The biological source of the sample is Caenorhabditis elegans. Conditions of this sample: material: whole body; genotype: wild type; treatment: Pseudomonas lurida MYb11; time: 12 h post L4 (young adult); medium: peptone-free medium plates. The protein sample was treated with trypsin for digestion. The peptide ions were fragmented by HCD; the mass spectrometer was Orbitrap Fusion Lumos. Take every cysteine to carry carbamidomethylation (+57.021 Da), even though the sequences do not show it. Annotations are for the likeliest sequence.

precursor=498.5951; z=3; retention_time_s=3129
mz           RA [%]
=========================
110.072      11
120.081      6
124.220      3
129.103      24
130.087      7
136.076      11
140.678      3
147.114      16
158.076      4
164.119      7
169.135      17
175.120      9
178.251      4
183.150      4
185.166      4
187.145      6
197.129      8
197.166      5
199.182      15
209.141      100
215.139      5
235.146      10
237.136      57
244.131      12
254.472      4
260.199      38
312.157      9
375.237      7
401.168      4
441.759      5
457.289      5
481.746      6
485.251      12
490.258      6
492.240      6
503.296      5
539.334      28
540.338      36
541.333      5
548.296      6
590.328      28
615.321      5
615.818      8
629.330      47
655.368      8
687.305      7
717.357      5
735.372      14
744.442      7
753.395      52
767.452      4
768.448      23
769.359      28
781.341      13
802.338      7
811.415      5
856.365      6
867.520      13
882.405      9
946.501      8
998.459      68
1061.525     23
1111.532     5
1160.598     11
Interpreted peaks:
147.114 → y1
260.199 → y2
744.442 → y6
946.501 → y8
1061.525 → y9
1160.598 → y10
629.330 → y11++
237.136 → b2
129.103 → y1-H2O
130.087 → y1-NH3
209.141 → a2
312.157 → PVD internal
485.251 → DNRV internal
110.072 → Imm-H
First choice: HVPVDSDNRVDLK, near certain
Mods: none
Chemical formula: C63H104N20O22
Mass error: +0.0 ppm
Intensity explained: 40%
Bond coverage: 7 of 12
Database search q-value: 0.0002
Organism: Caenorhabditis elegans
Precursor neutral mass: 1492.763 Da